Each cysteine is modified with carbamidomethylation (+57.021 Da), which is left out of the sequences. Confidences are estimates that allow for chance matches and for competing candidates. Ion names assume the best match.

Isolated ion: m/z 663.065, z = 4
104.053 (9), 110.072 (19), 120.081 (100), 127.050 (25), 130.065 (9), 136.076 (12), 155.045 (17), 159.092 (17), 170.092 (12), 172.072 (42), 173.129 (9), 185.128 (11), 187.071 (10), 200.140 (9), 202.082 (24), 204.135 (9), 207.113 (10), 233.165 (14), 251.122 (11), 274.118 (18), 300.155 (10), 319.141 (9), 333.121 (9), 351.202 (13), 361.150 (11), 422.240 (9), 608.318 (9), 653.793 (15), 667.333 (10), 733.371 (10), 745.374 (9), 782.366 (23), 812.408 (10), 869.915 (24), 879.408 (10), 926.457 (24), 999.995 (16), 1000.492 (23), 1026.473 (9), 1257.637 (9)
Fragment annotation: y2 204.135 | y3 351.202 | y4 422.240 | y5 608.318 | y6 745.374 | y11 1257.637 | y13²⁺ 733.371 | y15²⁺ 812.408 | y16²⁺ 869.915 | y17²⁺ 926.457 | y18²⁺ 999.995 | b2 172.072 | b3 319.141 | b2-NH3 155.045 | b17-H2O²⁺ 879.408 | internal DA 187.071 | internal SN 202.082 | internal LDA 300.155 | internal SNM 333.121 | imm(M) 104.053 | imm(H) 110.072 | imm(F) 120.081 | imm(W) 159.092 | y18²⁺ 13C 1000.492
Call: GNFSNMFLDASHAGLVNEHWAFGK (99%)
Molecular formula: C120H169N33O34S | From protein: Glycine N-acyltransferase-like protein 2 (GLYATL2, Q8WU03) | Species: Homo sapiens | Order not shown by the fragments: G1-N2, S4-M6, A10-S11, H12-A13, G14-E18, G23-K24

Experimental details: The specimen is from Homo sapiens. The peptide ions were fragmented by HCD.